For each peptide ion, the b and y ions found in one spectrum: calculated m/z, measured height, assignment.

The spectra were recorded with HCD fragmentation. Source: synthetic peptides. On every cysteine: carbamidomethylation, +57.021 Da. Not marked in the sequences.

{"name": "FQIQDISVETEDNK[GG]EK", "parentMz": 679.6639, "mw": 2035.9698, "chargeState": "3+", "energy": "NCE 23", "mz_values": [147.113, 276.134, 316.672, 389.218, 438.707, 489.230, 517.277, 518.293, 553.752, 603.286, 646.802, 745.388, 747.363, 760.857, 824.887, 832.420, 876.406, 881.429, 931.488, 945.458, 945.939, 977.453, 1060.531, 1106.496, 1205.564, 1292.596, 1405.681, 1520.708], "intensity_values": [3, 53, 2, 9, 1, 12, 4, 4, 7, 6, 9, 10, 19, 11, 29, 11, 19, 100, 5, 5, 4, 32, 4, 25, 5, 10, 2, 2], "annotation": ["y1", "b2", "y4^2", "b3", "y6^2", "y7^2", "b4", "y3", "y8^2", "y9^2", "y10^2", "b6", "y5", "y12^2", "y13^2", "b7", "y6", "y14^2", "b8", "y15^2", "b15^2", "y7", "b9", "y8", "y9", "y10", "y11", "y12"]}

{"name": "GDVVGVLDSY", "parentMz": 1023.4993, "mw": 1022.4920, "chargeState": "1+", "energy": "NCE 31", "mz_values": [182.081, 269.113, 272.124, 371.193, 384.140, 428.214, 497.224, 527.282, 596.293, 640.366, 653.314, 752.383, 755.393, 842.425], "intensity_values": [8, 17, 68, 24, 8, 100, 9, 46, 4, 14, 5, 2, 8, 4], "annotation": ["y1", "y2", "b3", "b4", "y3", "b5", "y4", "b6", "y5", "b7", "y6", "y7", "b8", "b9"]}

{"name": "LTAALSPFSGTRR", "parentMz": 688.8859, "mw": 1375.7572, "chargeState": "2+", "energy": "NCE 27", "mz_values": [175.119, 215.139, 286.176, 357.213, 410.725, 454.241, 470.297, 510.783, 546.301, 581.820, 632.344, 820.442, 907.474, 1020.559, 1162.633, 1202.653], "intensity_values": [100, 21, 23, 62, 25, 38, 20, 16, 20, 47, 35, 68, 52, 22, 22, 42], "annotation": ["y1", "b2", "b3", "b4", "y7^2", "y8^2", "b5", "y9^2", "y10^2", "y11^2", "y12^2", "y7", "y8", "y9", "y11", "b12"]}

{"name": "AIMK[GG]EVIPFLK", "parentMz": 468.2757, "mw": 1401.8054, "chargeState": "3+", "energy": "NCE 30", "mz_values": [147.113, 185.128, 252.663, 260.197, 309.205, 316.169, 393.713, 407.265, 504.318, 544.329, 558.307, 609.849, 617.402, 687.349, 716.471, 786.418, 845.513, 1087.651], "intensity_values": [9, 17, 18, 20, 2, 2, 1, 10, 100, 6, 3, 12, 20, 11, 8, 23, 12, 2], "annotation": ["y1", "b2", "y4^2", "y2", "y5^2", "b3", "b6^2", "y3", "y4", "y8^2", "b4", "y9^2", "y5", "b5", "y6", "b6", "y7", "y8"]}

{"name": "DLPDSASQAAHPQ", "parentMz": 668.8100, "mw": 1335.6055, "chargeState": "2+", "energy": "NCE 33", "mz_values": [147.076, 229.118, 244.129, 326.171, 381.188, 452.225, 523.262, 528.230, 554.755, 599.267, 611.297, 651.321, 738.353, 809.390, 896.422, 1011.449, 1108.502], "intensity_values": [19, 10, 80, 1, 20, 11, 18, 2, 100, 1, 1, 10, 38, 15, 28, 22, 13], "annotation": ["y1", "b2", "y2", "b3", "y3", "y4", "y5", "b5", "y11^2", "b6", "y12^2", "y6", "y7", "y8", "y9", "y10", "y11"]}

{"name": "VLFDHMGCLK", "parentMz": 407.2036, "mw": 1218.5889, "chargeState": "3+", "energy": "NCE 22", "mz_values": [147.113, 213.160, 373.178, 430.691, 477.249, 504.225, 560.768, 608.289, 745.348, 860.375], "intensity_values": [3, 9, 17, 9, 6, 100, 71, 6, 3, 3], "annotation": ["y1", "b2", "y6^2", "y7^2", "y4", "y8^2", "y9^2", "y5", "y6", "y7"]}

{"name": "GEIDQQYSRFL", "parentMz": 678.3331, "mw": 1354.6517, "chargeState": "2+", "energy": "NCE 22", "mz_values": [132.102, 187.071, 279.170, 300.155, 407.216, 415.182, 435.271, 471.246, 522.303, 528.759, 539.252, 543.241, 585.301, 612.786, 649.822, 671.299, 685.367, 813.425, 834.363, 921.395, 941.484, 1056.511, 1077.496, 1169.595, 1224.564], "intensity_values": [4, 41, 66, 33, 1, 26, 36, 12, 80, 12, 74, 23, 67, 56, 4, 32, 100, 62, 23, 10, 37, 76, 57, 14, 7], "annotation": ["y1", "b2", "y2", "b3", "y6^2", "b4", "y3", "y7^2", "y4", "y8^2", "b9^2", "b5", "y9^2", "b10^2", "y10^2", "b6", "y5", "y6", "b7", "b8", "y7", "y8", "b9", "y9", "b10"]}

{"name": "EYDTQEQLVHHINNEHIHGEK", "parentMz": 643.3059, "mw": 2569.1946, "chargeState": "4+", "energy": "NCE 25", "mz_values": [147.113, 293.113, 333.177, 470.236, 488.908, 521.931, 559.625, 583.320, 595.799, 602.312, 645.326, 664.329, 688.012, 721.695, 732.858, 760.037, 782.392, 808.704, 814.391, 838.934, 902.964, 967.485], "intensity_values": [3, 5, 2, 2, 8, 3, 15, 2, 5, 18, 71, 5, 44, 55, 9, 100, 6, 3, 9, 6, 5, 6], "annotation": ["y1", "b2", "y3", "y4", "y12^3", "y13^3", "y14^3", "y5", "y10^2", "y15^3", "y16^3", "y11^2", "y17^3", "y18^3", "y12^2", "y19^3", "y13^2", "b20^3", "y20^3", "y14^2", "y15^2", "y16^2"]}

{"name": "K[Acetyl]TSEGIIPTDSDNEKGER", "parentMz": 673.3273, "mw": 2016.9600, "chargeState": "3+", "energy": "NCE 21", "mz_values": [272.160, 359.193, 366.685, 467.715, 488.235, 545.257, 624.279, 658.341, 680.821, 737.363, 765.873, 771.425, 830.395, 873.911, 924.435, 934.422, 1247.550], "intensity_values": [35, 6, 3, 4, 10, 3, 71, 13, 34, 6, 41, 11, 16, 100, 18, 1, 12], "annotation": ["b2", "b3", "y6^2", "y8^2", "b4", "b5", "y11^2", "b6", "y12^2", "y13^2", "y14^2", "b7", "y15^2", "y16^2", "y17^2", "y8", "y11"]}

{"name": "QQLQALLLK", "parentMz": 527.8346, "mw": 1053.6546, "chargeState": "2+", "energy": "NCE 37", "mz_values": [147.113, 257.124, 260.197, 370.208, 373.281, 486.365, 557.402, 569.304, 682.388, 685.461, 798.545, 908.556, 926.603], "intensity_values": [100, 19, 96, 16, 57, 32, 75, 3, 4, 40, 49, 3, 2], "annotation": ["y1", "b2", "y2", "b3", "y3", "y4", "y5", "b5", "b6", "y6", "y7", "b8", "y8"]}